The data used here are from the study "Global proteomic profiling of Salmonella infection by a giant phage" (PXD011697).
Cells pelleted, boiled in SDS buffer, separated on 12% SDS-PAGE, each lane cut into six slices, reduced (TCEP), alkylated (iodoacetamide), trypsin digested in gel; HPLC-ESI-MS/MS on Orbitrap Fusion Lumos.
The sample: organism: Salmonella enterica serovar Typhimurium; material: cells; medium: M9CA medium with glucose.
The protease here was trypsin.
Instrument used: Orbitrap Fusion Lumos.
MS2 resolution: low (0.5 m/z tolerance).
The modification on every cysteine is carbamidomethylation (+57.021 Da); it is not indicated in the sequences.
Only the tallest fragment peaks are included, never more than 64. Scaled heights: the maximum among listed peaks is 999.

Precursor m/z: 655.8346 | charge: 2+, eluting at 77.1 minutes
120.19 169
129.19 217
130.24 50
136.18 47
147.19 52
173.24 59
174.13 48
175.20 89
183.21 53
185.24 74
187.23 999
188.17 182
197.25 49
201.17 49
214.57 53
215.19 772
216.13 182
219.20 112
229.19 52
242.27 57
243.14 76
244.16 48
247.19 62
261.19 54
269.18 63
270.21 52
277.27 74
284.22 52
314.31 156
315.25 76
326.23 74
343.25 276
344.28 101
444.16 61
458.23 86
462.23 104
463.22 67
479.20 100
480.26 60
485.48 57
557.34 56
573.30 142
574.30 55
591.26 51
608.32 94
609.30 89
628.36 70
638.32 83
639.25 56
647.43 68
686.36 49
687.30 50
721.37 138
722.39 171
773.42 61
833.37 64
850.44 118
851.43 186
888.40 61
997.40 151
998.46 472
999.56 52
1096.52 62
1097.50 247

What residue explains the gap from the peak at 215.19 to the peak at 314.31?
The distance between the peaks is 99.12, which fits the residue mass of valine (V), 99.07.

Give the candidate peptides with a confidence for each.
TLVFELEW[Dioxidation]NK (prob. 90%)

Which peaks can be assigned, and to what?
187.23 (a2) | 215.19 (b2) | 129.19 (y1-H2O) | 120.19 (F immonium) | 314.31 (b3) | 997.40 (y7) | 721.37 (y5) | 850.44 (y6) | 462.23 (y3-NH3) | 479.20 (y3) | 608.32 (y4) | 243.14 (y2-H2O) | 833.37 (y6-NH3) | 1096.52 (y8) | 261.19 (y2) | 147.19 (y1) | 591.26 (y4-NH3) | 197.25 (b2-H2O)

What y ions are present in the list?
y1, y2, y3, y4, y5, y6, y7 and y8.

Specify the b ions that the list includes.
b2 and b3.

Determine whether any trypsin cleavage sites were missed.
No, none.